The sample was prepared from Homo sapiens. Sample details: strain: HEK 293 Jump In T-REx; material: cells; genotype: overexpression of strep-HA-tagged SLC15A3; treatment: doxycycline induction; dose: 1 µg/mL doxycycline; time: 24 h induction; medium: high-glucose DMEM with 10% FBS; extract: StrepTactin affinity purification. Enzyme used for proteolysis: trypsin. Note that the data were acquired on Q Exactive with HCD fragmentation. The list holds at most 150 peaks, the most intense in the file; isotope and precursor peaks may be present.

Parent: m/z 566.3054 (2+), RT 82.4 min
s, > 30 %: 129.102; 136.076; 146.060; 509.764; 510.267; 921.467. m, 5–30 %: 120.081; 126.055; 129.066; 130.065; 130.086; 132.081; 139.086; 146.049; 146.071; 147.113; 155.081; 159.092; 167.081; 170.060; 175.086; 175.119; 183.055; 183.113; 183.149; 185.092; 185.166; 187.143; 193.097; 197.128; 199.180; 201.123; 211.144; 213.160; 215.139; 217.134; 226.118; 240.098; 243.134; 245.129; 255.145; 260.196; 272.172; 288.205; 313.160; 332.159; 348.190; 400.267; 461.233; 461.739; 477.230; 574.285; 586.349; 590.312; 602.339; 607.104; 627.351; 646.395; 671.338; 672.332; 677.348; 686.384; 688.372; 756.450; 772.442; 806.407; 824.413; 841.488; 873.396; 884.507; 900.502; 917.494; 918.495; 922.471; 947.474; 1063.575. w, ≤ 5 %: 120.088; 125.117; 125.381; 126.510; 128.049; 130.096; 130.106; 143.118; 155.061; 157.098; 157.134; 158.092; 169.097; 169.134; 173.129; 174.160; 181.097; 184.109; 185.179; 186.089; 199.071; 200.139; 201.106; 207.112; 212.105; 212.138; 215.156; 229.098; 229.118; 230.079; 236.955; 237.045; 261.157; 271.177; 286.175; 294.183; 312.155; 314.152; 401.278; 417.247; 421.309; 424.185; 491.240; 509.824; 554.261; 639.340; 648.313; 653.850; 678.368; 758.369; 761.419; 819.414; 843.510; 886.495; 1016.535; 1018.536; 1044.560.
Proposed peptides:
* IPPFSLESNK, almost certain, 99%
Molecular formula: C52H82N12O16; Monoisotopic mass: 1130.5972 Da; Backbone bonds with an ion: 9 of 9; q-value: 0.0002
Marked peaks: imm(F) 120.08 | y1-H2O 129.10 | y1-NH3 130.09 | y1 147.11 | a2 183.15 | b2 211.14 | y2 261.16 | int. PFS-H2O 314.15 | int. PFS 332.16 | y3 348.19 | y8++ 461.23 | y4 477.23 | y9++ 509.76 | y9++ isotope 510.27 | int. PFSLE 574.29 | y5 590.31 | int. PPFSLE 671.34 | y6 677.35 | y7-H2O 806.41 | y7 824.41 | y8 921.47 | y8 isotope 922.47 | y9 1018.54